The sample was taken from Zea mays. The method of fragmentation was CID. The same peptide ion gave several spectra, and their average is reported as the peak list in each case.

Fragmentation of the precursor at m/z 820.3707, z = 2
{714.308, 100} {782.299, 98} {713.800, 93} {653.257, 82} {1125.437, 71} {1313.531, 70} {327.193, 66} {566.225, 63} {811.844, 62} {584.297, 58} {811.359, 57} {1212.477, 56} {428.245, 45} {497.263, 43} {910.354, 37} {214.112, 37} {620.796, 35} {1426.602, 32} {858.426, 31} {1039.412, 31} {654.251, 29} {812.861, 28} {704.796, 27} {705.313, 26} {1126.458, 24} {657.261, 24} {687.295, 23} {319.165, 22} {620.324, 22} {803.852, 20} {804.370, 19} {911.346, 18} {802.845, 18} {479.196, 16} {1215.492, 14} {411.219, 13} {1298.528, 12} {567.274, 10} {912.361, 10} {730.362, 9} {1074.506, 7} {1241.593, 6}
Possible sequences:
1. NVITSSQQESSC(cam)SGR: 0.99
Modifications: carbamidomethylation on C12
Molecular formula: C62H106N22O28S
Theoretical neutral mass: 1638.7268 Da
Share of listed intensity explained: 83%
Backbone bonds with an ion: 10 of 14
Order taken from the database: N1-V2, S6-Q7, S13-R15
Peak annotations: y3 319.165 | y4 479.196 | y5 566.225 | y6 653.257 | y7 782.299 | y8 910.354 | y10 1125.437 | y11 1212.477 | y12 1313.531 | y12^2 657.261 | y13 1426.602 | y13^2 713.800 | b2 214.112 | b3 327.193 | b4 428.245 | b7 730.362 | b8 858.426 | b10 1074.506 | y13-18^2 704.796 | b4-17 411.219 | b5-18 497.263 | b6-18 584.297 | parent-18^2 811.359 | parent-17^2 811.844 | y6 M+1 654.251 | y13^2 M+1 714.308 | y8 M+1 911.346 | y8 M+2 912.361 | y10 M+1 1126.458